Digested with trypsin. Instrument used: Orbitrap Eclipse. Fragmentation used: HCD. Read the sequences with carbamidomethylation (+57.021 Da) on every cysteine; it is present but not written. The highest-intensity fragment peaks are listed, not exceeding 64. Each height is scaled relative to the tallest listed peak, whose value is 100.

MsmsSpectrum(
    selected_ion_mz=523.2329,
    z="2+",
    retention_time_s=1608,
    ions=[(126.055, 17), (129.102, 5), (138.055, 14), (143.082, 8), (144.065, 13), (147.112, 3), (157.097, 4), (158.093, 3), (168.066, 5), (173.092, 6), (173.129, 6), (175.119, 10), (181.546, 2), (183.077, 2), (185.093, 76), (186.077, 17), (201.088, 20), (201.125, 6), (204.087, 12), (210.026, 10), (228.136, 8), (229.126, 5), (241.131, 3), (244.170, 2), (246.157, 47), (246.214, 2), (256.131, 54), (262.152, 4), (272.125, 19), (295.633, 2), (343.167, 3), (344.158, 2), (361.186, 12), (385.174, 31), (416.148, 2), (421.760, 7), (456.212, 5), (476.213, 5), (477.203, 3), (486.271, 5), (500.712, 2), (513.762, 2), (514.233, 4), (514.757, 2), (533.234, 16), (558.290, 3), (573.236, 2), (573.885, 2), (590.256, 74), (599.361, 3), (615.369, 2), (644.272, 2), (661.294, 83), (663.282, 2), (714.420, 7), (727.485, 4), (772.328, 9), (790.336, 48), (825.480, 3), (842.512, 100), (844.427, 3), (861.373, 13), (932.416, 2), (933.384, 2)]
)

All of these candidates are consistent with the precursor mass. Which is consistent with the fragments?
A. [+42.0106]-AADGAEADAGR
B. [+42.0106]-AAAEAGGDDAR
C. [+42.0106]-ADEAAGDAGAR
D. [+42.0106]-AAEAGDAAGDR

B, i.e. [+42.0106]-AAAEAGGDDAR. Looking at matched b and y ions, we get 4 for A, 15 for B, 3 for C and 6 for D.

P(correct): 99%
Peak identities:
143.08,internal AA
157.10,a2
158.09,y1-NH3
173.09,internal AE-CO
175.12,y1
183.08,internal AE-H2O
185.09,b2
201.09,internal AE
228.14,a3
246.16,y2
256.13,b3
272.13,internal AAE
295.63,y6^2
344.16,y3-NH3
361.19,y3
385.17,b4
456.21,b5
476.21,y4
514.23,precursor-H2O^2
533.23,y5
590.26,y6
644.27,y7-NH3
661.29,y7
772.33,y8-H2O
790.34,y8
861.37,y9
932.42,y10